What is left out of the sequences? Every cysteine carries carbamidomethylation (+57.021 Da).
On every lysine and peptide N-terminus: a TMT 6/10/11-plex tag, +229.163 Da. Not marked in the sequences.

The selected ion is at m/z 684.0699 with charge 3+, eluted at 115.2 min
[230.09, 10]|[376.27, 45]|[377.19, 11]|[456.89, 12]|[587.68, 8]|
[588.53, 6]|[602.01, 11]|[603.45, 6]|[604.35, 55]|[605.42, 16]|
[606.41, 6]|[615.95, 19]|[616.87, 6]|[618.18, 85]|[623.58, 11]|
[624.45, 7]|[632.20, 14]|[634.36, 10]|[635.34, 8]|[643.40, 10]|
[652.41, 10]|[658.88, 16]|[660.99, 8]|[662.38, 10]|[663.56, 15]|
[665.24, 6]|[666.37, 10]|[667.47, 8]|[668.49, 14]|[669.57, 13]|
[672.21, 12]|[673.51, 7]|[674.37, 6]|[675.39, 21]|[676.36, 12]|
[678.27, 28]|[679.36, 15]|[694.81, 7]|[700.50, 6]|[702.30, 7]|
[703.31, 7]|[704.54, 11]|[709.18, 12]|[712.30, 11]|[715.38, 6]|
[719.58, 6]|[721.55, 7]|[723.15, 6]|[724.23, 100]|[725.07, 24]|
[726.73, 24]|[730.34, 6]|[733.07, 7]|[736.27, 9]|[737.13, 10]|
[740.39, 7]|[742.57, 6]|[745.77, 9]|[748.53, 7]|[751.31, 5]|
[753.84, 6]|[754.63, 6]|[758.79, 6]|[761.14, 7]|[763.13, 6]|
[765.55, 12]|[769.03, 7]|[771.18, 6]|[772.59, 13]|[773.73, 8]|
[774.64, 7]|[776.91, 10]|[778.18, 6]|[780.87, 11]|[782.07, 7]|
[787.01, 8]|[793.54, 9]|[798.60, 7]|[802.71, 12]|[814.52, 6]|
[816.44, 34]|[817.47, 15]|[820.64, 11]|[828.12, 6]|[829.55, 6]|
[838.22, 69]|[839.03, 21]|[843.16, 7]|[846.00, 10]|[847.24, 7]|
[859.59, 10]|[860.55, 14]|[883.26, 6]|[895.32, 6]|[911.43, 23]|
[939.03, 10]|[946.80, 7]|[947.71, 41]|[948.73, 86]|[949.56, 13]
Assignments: {"376.27": "y1", "604.35": "y3", "816.44": "y5", "587.68": "y6++", "615.95": "y7++", "709.18": "y8++", "765.55": "y9++", "634.36": "b4", "618.18": "b7++", "666.37": "b8++", "724.23": "b9++", "838.22": "b11++", "678.27": "p-H2O+++", "377.19": "y1 isotope", "605.42": "y3 isotope", "817.47": "y5 isotope"}
Peptide: GSFLWGKPDLDK [99%]
Elemental formula: C88[13C]12H155N18[15N]3O24
Cleavages seen: 8 of 11
Protein's organism: Homo sapiens
Precursor neutral mass: 2049.188 Da
Residues whose order the peaks leave open: G1-F3, L10-D11

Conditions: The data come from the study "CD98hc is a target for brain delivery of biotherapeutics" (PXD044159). The biological material was derived from Homo sapiens. Proteins were subjected to digestion with trypsin. Acquisition details: instrument Orbitrap Fusion, fragmentation CID. Expect fragment mass errors of up to 0.5 m/z.